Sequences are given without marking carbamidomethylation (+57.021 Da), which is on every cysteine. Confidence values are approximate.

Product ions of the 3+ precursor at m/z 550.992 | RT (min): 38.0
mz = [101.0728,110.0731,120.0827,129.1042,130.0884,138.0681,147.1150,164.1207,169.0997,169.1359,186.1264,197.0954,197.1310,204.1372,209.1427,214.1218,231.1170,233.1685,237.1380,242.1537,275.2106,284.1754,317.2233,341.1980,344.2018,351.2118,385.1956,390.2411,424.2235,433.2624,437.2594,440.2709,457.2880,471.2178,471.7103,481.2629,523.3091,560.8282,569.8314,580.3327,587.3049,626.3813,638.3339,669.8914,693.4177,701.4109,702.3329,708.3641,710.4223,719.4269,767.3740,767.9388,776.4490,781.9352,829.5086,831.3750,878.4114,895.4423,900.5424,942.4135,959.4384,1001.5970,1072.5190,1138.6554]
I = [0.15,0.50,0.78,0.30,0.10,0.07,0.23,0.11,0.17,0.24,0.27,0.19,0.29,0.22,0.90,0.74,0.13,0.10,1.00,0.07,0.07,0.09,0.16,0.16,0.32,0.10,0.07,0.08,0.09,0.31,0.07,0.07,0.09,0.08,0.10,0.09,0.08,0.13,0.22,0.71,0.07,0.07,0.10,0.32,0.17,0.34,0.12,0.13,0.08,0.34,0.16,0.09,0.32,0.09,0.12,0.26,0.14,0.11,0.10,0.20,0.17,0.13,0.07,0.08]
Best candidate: VNVSIHTAKPGMVIGK (confidence 0.99)
Modifications: none
Theoretical neutral mass: 1649.9287 Da
Backbone bonds with an ion: 12 of 15
Organism: Brochothrix thermosphacta
Measured neutral mass: 1649.954 Da
Peak annotations: 147.1150: y1+ +K; 204.1372: y2+ +G; 317.2233: y3+ +I; 701.4109: y7+; 351.2118: y7++; 829.5086: y8+ +K; 900.5424: y9+ +A; 1001.5970: y10+ +T; 1138.6554: y11+ +H; 569.8314: y11++; 626.3813: y12++ +I; 669.8914: y13++ +S; 719.4269: y14++ +V; 776.4490: y15++ +N; 214.1218: b2+ +VN; 129.1042: y1-H2O+; 130.0884: y1-NH3+; 560.8282: y11-H2O++; 710.4223: y14-H2O++; 767.9388: y15-NH3++; 197.0954: b2-NH3+; 186.1264: a2+; 385.1956: int(PGMV); 437.2594: int(VSIH); 110.0731: Imm-H
Likely also present: HVPVFIQEDM(ox)VGHK (3+, m/z 551.29): 237.1380: b2+; 284.1754: y2+; 341.1980: y3+; 433.2624: b4+; 440.2709: y4+; 580.3327: b5+; 587.3049: y5+; 693.4177: b6+; 702.3329: y6+; 831.3750: y7+; 959.4384: y8+; 1072.5190: y9+

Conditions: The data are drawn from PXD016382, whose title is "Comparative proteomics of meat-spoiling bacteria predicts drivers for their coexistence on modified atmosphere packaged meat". Sample details: material: bacterial cells; medium: meat simulation medium; time: exponential growth phase. Digest: trypsin. MS2 spectra: HCD, acquired on Q Exactive HF-X.